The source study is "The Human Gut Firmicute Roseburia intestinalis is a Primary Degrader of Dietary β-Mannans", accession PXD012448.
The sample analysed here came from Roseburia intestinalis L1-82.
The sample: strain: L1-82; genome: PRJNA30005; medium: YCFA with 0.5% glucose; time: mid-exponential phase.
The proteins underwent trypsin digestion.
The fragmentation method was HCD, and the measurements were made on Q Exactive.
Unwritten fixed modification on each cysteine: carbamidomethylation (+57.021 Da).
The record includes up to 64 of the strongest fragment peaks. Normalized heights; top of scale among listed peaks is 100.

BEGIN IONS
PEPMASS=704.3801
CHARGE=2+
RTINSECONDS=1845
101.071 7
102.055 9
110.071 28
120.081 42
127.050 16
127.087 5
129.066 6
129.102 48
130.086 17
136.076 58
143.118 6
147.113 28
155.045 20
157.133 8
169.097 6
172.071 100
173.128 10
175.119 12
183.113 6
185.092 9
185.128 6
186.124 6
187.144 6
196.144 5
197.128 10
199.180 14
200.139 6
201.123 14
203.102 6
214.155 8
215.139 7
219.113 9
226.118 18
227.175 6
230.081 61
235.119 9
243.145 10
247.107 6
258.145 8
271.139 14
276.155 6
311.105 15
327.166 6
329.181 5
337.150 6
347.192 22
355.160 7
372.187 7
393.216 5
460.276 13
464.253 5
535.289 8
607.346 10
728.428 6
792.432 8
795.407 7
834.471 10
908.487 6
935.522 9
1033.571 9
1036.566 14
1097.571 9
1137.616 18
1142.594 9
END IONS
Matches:
  GNVTTTNLFIAEK 0.99
Formula: C62H102N16O21 | Theoretical neutral mass: 1406.7405 Da | Precursor error: +3.6 ppm | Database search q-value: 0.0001 | Residues whose order the peaks leave open: G1-N2, N7-L8
Peak assignments: [(102.06, "immonium E"), (120.08, "immonium F"), (129.10, "y1-H2O"), (130.09, "y1-NH3"), (147.11, "y1"), (155.05, "b2-NH3"), (157.13, "internal IA-CO"), (172.07, "b2"), (173.13, "internal VT-CO"), (183.11, "internal VT-H2O"), (185.09, "internal TT-H2O"), (185.13, "internal IA"), (201.12, "internal VT"), (203.10, "internal TT"), (243.15, "a3"), (258.15, "y2-H2O"), (271.14, "b3"), (276.16, "y2"), (329.18, "y3-H2O"), (347.19, "y3"), (355.16, "b4-NH3"), (372.19, "b4"), (460.28, "y4"), (607.35, "y5"), (834.47, "y7"), (935.52, "y8"), (1036.57, "y9"), (1137.62, "y10")]